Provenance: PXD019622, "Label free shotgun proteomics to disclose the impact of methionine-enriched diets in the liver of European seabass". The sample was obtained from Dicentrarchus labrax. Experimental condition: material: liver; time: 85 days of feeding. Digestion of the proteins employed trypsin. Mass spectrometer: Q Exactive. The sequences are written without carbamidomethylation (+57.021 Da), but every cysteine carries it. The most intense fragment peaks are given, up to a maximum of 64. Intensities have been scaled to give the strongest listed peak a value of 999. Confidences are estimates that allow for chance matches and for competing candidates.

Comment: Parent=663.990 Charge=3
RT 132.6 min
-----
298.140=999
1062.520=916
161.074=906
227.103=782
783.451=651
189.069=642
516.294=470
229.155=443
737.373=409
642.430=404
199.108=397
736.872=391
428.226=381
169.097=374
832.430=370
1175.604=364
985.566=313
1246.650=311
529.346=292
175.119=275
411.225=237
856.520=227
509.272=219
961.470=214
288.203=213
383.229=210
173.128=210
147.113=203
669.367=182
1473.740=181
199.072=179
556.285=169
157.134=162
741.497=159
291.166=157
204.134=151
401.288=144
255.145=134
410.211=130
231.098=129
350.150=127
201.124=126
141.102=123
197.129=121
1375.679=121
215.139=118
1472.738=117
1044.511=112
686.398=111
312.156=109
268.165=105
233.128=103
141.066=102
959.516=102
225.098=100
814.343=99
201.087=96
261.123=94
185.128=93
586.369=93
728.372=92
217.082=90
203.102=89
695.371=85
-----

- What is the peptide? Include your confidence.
  GMESLPEAITEYLQHSGK
Confidence: secure
Could also be: none in contention

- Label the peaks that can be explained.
  internal PEA (298.140) | y9 (1062.520) | a2 (161.074) | b2 (189.069) | y13^2 isotope (737.373) | y13^2 (736.872) | y4 (428.226) | y7 (832.430) | y10 (1175.604) | y11 (1246.650) | internal LPEA (411.225) | y8 (961.470) | y1 (147.113) | y6 (669.367) | y13 isotope (1473.740) | y5 (556.285) | y3 (291.166) | y2 (204.134) | y4-18 (410.211) | y12 (1375.679) | y13 (1472.738) | y9-18 (1044.511)

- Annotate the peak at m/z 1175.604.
  The ion at m/z 1175.604 is y10, corresponding to the last 10 residues (ITEYLQHSGK), charge 1+.

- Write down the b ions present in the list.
  b2.